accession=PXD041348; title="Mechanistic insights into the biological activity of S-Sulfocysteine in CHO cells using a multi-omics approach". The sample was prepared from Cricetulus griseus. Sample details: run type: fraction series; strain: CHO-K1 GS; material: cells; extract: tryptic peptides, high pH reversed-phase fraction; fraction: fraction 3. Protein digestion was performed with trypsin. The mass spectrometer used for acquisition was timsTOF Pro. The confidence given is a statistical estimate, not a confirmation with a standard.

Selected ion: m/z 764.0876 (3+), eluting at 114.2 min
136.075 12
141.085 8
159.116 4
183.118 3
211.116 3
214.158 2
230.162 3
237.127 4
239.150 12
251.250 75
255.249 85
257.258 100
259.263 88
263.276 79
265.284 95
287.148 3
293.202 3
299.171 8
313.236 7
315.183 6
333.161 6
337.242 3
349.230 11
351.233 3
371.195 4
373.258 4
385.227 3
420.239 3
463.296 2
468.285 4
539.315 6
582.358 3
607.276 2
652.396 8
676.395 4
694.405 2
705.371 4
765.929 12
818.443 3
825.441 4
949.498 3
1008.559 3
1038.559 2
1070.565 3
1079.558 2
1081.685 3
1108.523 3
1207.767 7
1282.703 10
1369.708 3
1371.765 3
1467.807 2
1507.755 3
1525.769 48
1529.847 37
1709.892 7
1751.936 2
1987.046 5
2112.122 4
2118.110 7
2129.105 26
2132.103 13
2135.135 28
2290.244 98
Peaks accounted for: 1038.56 = y6 | 1282.70 = y8 | 1525.77 = y10 | 1751.94 = y12 | 468.29 = b1 | 539.32 = b2 | 652.40 = b3 | 1008.56 = b6 | 1507.76 = y10-H2O | 2290.24 = parent | 136.08 = imm(Y)
ID: [TMTpro]-YAILNEPFK[TMTpro]GEMNR
Posterior probability: 0.90
Runners-up: none in contention
Modified residues: a TMTpro tag on the N-terminus and a TMTpro tag on K9
Formula: C91[13C]14H166N22[15N]4O28S
Error: -1.2 ppm
Bonds covered: 6 of 13
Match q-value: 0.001
Order not shown by the fragments: N5-E6, P7-F8, K9-R14